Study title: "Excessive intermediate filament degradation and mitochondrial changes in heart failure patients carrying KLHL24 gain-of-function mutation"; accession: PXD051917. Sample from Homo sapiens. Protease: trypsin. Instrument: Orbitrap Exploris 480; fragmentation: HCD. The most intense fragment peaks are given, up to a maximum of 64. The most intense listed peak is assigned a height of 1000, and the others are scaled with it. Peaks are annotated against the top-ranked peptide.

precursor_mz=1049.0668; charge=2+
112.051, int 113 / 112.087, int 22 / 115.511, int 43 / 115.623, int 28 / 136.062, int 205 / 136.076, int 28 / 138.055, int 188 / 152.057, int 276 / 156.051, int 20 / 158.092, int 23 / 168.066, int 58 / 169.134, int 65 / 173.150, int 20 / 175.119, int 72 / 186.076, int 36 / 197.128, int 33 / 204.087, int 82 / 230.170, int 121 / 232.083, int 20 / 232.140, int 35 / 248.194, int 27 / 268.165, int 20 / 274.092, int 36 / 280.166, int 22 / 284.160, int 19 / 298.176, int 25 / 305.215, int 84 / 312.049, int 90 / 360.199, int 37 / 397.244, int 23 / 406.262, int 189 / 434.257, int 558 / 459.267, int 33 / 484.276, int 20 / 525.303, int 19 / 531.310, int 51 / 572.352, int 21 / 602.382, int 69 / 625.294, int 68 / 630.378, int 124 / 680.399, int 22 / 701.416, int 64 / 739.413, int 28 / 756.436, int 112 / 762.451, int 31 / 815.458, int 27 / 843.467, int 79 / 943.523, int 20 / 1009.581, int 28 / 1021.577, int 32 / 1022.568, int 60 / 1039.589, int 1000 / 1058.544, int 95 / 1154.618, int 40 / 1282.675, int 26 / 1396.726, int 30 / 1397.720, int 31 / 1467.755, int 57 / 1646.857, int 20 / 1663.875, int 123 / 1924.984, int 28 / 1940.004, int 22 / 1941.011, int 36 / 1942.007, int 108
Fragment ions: 175.119 = y1 | 232.140 = y2 | 360.199 = y3 | 459.267 = y4 | 572.352 = y5 | 756.436 = y7 | 843.467 = y8 | 1039.589 = y10 | 1154.618 = y11 | 1282.675 = y12 | 1396.726 = y13 | 1467.755 = y14 | 1663.875 = y16 | 434.257 = b1 | 531.310 = b2 | 630.378 = b3 | 701.416 = b4 | 815.458 = b5 | 943.523 = b6 | 1058.544 = b7 | 158.092 = y1-NH3 | 739.413 = y7-NH3 | 1021.577 = y10-H2O | 1022.568 = y10-NH3 | 1646.857 = y16-NH3 | 406.262 = a1 | 602.382 = a3 | 169.134 = int. PV-CO | 197.128 = int. PV | 268.165 = int. PVA | 280.166 = int. PSL-H2O | 284.160 = int. PVS | 298.176 = int. PSL | 397.244 = int. PSLV | 525.303 = int. PSLVQ | 625.294 = int. PVANQD | 112.087 = R-NH3 immonium | 305.215 = intact tag | 1397.720 = y13+i
Peptide candidates: {"[+304.2071]-EPVANQDPVSPSLVQGR": "99%"}
Mods: a TMTpro tag on the N-terminus | Chemical formula: C84[13C]7H150N24[15N]2O30 | Mass error: +0.2 ppm | Organism: Homo sapiens | Measured neutral mass: 2096.119 Da | Order not shown by the fragments: P8-V9, P11-S12